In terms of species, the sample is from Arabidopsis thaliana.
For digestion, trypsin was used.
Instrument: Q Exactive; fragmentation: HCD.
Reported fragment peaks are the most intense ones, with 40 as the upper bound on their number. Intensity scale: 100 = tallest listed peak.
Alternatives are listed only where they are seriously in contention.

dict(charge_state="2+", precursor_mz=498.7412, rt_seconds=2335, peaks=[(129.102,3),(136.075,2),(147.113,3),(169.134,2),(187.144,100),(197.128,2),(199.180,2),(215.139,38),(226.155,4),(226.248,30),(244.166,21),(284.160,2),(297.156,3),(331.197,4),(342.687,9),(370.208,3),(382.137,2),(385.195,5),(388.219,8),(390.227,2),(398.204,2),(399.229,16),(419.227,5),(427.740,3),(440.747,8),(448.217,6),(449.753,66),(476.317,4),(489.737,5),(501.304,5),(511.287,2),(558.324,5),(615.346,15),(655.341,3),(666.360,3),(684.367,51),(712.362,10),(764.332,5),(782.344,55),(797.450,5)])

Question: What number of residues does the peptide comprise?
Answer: It contains 10 residues.

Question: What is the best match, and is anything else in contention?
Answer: TLS[+79.9663]GGLGSPK (99%)

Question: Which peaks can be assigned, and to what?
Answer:
187.144 a2
449.753 p-98^2+
782.344 y8
684.367 y8-98
215.139 b2
244.166 y2
399.229 y9-98^2+
615.346 y7
342.687 y8-98^2+
388.219 y4
448.217 y9^2+
501.304 y5
489.737 p-18^2+
764.332 y8-18
797.450 y9-98
558.324 y6
226.155 y2-18
331.197 y3
655.341 b8-98
370.208 y4-18
147.113 y1
129.102 y1-18
398.204 b5-98
197.128 b2-18
284.160 b3-98
382.137 b3
511.287 b6-98

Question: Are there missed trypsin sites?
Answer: It has none.